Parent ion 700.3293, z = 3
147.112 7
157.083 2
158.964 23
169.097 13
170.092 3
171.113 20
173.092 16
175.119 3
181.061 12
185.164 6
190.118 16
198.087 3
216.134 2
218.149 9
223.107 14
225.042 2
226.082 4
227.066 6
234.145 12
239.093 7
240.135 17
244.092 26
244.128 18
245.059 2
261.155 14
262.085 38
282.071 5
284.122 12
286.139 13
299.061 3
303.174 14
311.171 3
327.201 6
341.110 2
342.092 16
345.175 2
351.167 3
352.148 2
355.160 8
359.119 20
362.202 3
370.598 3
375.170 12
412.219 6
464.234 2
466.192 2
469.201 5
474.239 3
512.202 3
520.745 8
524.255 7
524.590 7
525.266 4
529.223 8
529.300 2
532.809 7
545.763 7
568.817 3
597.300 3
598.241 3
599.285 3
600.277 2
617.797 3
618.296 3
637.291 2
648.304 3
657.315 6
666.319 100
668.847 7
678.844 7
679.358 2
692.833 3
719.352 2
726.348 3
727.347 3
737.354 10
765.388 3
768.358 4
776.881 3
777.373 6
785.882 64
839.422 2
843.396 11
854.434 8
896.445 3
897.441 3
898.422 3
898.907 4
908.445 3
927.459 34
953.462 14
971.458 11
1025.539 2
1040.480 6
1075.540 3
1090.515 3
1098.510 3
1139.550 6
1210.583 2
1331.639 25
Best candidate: GLDQDPAAPGSHGGLSNYQSK (secure, 99%)
Elemental formula: C88H135N27O33
Precursor mass error: -2.6 ppm
Matched intensity: 52%
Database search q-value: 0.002
Measured neutral mass: 2097.966 Da
Stretches of unproven order: G1-L2, G10-S11, S16-N17
Fragment assignments:
- y1, 147.112
- internal PA, 169.097
- b2, 171.113
- y3-NH3++, 173.092
- y2-H2O, 216.134
- y2, 234.145
- internal PAA, 240.135
- internal DQ, 244.092
- internal DPA, 284.122
- b3, 286.139
- y3-NH3, 345.175
- y6-NH3++, 355.160
- internal DQD, 359.119
- y3, 362.202
- b5-NH3, 512.202
- y4, 525.266
- b5, 529.223
- y10++, 545.763
- y12++, 617.797
- y12++ 13C, 618.296
- y13-H2O++, 657.315
- y13++, 666.319
- y14-H2O++, 692.833
- y6, 726.348
- y15++, 737.354
- b8, 768.358
- y16-H2O++, 776.881
- y16-NH3++, 777.373
- y16++, 785.882
- y7, 839.422
- y17++, 843.396
- y8, 896.445
- y8 13C, 897.441
- y18-H2O++, 898.422
- y18-NH3++, 898.907
- y9, 953.462
- y10, 1090.515
- y13, 1331.639

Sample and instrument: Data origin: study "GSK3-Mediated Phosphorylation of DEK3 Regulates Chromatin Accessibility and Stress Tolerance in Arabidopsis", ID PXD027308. Sample from Arabidopsis thaliana. Experimental condition: material: seedling nuclei; time: 10 days old; genotype: DEK3 T313D-GFP (phospho-mimic); treatment: GFP immunoprecipitation; extract: anti-GFP pull-down of cross-linked nuclear extract. Digested with trypsin. Fragmentation by HCD; spectra measured on Q Exactive.